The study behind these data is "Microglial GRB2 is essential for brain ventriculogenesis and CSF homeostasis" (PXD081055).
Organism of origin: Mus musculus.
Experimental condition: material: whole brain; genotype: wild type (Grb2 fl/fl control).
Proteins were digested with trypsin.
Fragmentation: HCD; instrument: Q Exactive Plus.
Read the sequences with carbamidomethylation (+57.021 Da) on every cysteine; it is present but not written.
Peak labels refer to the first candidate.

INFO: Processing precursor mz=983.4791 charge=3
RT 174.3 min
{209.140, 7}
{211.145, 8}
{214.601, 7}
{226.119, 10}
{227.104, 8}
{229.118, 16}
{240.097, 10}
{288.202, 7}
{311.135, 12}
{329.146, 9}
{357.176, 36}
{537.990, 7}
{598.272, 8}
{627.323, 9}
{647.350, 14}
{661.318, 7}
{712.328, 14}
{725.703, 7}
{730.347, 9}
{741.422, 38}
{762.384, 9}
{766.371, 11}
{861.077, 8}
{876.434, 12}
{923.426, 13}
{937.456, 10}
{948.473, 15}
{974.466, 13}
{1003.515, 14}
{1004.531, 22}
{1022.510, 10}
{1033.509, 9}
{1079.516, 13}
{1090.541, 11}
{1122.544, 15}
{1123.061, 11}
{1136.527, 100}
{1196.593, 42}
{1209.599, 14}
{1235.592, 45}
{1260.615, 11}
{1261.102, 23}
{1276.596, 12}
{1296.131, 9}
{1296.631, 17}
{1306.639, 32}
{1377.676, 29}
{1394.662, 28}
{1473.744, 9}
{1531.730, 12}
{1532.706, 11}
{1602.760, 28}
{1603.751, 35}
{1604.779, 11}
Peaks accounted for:
- y2+ +LR, 288.202
- y5+ +MEV, 647.350
- y6+ +D, 762.384
- y8+ +SV, 948.473
- y11+ +GGF, 1209.599
- y13+ +AN, 1394.662
- y14+ +H, 1531.730
- y14++, 766.371
- y15+ +A, 1602.760
- y20++, 1079.516
- y21++ +S, 1123.061
- y22++ +F, 1196.593
- y23++ +E, 1261.102
- y24++ +A, 1296.631
- b2+ +VE, 229.118
- b3+ +Q, 357.176
- int EQA-H2O, 311.135
- int EQA, 329.146
- y15+ isotope, 1603.751
Possible identities:
1. VEQAEFSDLN[+0.9840]LVAHANGGFSVDMEVLR - 0.60
2. VEQAEFSDLNLVAHANGGFSVDMEVLR picked at isotope +1 - 0.30
Either deamidation, or the instrument picked a heavier isotope.
Protein: Synapsin-1 (Syn1, O88935); Species: Mus musculus; Measured neutral mass: 2947.415 Da